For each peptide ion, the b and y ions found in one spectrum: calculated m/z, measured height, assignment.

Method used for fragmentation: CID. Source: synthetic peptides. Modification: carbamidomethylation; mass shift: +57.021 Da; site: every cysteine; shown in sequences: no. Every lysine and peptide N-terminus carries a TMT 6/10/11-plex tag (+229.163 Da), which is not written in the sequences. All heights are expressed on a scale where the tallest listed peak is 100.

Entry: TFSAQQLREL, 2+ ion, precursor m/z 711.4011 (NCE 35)
331.218 = 4 b1
417.246 = 2 y3
478.286 = 3 b2
530.330 = 2 y4
565.318 = 5 b3
581.333 = 44 b8^2
636.355 = 6 b4
645.854 = 100 b9^2
658.388 = 2 y5
764.414 = 6 b5
786.447 = 2 y6
857.484 = 3 y7
892.473 = 8 b6
944.516 = 5 y8
1005.557 = 6 b7
1091.584 = 6 y9